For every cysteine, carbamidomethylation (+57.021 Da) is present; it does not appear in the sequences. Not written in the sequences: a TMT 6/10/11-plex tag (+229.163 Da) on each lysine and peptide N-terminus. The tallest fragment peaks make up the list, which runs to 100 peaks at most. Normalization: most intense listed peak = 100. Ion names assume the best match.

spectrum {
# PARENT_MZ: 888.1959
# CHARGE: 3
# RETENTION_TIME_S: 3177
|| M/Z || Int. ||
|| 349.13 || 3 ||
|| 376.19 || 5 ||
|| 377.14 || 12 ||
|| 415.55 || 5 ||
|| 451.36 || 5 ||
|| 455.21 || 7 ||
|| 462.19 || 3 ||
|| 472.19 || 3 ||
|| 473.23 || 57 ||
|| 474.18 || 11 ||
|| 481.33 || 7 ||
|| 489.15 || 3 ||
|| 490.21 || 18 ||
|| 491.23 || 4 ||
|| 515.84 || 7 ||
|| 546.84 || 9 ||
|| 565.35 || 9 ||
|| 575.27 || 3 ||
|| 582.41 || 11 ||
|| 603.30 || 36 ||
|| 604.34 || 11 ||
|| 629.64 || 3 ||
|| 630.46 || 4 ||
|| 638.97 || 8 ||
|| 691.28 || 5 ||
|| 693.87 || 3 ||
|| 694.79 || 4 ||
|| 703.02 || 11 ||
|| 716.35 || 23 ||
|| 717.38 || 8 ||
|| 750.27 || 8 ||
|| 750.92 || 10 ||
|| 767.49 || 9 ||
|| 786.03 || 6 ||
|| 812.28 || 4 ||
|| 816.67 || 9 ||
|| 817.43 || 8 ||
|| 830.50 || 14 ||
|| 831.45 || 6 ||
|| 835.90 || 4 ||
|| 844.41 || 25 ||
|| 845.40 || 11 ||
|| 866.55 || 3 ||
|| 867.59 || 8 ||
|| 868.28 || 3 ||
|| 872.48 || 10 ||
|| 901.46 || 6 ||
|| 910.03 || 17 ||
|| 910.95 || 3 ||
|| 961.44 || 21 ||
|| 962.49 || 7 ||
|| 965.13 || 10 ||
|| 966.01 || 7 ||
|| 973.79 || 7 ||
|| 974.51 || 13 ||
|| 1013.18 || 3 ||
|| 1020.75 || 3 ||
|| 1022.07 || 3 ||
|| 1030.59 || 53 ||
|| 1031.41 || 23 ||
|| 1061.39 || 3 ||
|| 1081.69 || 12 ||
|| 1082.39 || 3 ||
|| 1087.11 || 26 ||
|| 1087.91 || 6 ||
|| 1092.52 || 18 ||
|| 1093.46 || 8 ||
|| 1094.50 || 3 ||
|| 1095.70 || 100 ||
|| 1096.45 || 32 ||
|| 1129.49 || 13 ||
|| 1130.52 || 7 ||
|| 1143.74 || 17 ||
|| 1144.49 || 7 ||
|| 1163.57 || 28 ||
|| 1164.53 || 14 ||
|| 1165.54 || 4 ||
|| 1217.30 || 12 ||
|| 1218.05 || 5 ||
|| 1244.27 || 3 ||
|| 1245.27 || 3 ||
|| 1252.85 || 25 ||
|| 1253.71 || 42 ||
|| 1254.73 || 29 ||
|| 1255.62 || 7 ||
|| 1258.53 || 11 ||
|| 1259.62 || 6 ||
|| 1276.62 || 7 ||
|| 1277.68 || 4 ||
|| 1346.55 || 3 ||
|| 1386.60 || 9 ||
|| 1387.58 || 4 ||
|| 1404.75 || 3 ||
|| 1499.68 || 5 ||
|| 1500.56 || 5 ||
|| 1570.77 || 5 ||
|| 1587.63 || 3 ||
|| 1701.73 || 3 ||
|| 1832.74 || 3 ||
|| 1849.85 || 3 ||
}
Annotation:
- 349.13: a1
- 376.19: y1
- 377.14: b1
- 455.21: y2-H2O
- 462.19: a2
- 472.19: b2-H2O
- 473.23: y2
- 474.18: y2 13C
- 481.33: y4++
- 490.21: b2
- 491.23: b2 13C
- 546.84: y5++
- 565.35: b8++
- 575.27: a3
- 582.41: y6++
- 603.30: b3
- 604.34: b3 13C
- 638.97: y7++
- 703.02: y8++
- 716.35: b4
- 717.38: b4 13C
- 750.92: b11++
- 767.49: y9++
- 786.03: b12++
- 816.67: y10++
- 830.50: y3
- 831.45: y3 13C
- 844.41: b5
- 845.40: b5 13C
- 872.48: y11-H2O++
- 901.46: b6
- 910.03: y12++
- 961.44: y4
- 962.49: y4 13C
- 965.13: y13-H2O++
- 974.51: y13++
- 1030.59: y14++ or b7
- 1092.52: y5
- 1093.46: y5 13C
- 1095.70: b15++
- 1129.49: b8
- 1130.52: b8 13C
- 1143.74: y16++
- 1163.57: y6
- 1164.53: y6 13C
- 1258.53: b9
- 1276.62: y7
- 1277.68: y7 13C
- 1386.60: b10
- 1387.58: b10 13C
- 1404.75: y8
- 1499.68: b11
- 1500.56: b11 13C
- 1570.77: b12
- 1701.73: b13
- 1832.74: b14
Call: FLILQGEVEQIAMMKPK
Match confidence: high
Also possible: none close
Modified residues: only the fixed ones
Elemental formula: C114[13C]12H211N24[15N]3O30S2
Theoretical neutral mass: 2661.5570 Da
Protein: Structural maintenance of chromosomes protein 4 (SMC4, Q9NTJ3)
Organism: Homo sapiens
Observed mass: 2661.566 Da
Stretches of unproven order: none

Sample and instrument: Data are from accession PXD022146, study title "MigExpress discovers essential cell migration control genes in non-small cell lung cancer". The material is from Homo sapiens. Recorded for this sample: material: cultured cells (cell lysate); medium: RPMI with 10% FBS. Protein digestion was performed with trypsin. Fragmentation was carried out by CID, with Orbitrap Fusion Lumos as the instrument. Fragment tolerance: 0.5 m/z.